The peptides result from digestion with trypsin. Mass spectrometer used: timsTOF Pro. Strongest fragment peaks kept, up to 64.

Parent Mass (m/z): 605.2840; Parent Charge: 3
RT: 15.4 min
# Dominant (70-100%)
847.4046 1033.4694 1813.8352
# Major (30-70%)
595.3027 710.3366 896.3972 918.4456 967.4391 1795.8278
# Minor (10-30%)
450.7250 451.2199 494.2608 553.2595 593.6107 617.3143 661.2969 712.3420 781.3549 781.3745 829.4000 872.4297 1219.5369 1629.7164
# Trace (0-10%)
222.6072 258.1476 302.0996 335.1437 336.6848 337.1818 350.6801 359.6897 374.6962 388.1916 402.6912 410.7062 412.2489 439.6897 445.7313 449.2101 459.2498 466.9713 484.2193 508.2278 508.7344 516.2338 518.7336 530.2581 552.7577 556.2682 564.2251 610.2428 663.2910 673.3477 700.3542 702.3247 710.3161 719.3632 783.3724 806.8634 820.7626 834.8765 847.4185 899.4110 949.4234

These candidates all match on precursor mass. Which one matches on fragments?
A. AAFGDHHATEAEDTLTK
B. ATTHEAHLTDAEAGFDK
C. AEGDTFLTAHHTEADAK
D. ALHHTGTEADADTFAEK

The answer is ALHHTGTEADADTFAEK, option D. For the b and y ions, the match counts are 0 for A, 1 for B, 0 for C and 16 for D.

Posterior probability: 99%
What each peak is: y(4) at 494.2608, y(5) +T at 595.3027, y(6) +D at 710.3366, y(7) +A at 781.3745, y(8) +D at 896.3972, y(9) +A at 967.4391, y(9)²⁺ at 484.2193, y(15) at 1629.7164, b(4) at 459.2498, b(6) +TG at 617.3143, b(7)²⁺ +T at 359.6897, b(8) +E at 847.4046, b(9) +A at 918.4456, b(10) +D at 1033.4694, b(11)²⁺ +A at 552.7577, b(12) +D at 1219.5369, y(2)-H2O at 258.1476, y(9)-H2O at 949.4234, b(7)-H2O at 700.3542, b(7)-H2O²⁺ at 350.6801, b(8)-H2O at 829.4000, b(9)-H2O²⁺ at 450.7250, b(10)-H2O²⁺ at 508.2278, p at 1813.8352, internal DAD at 302.0996, b(10)-H2O²⁺ isotope at 508.7344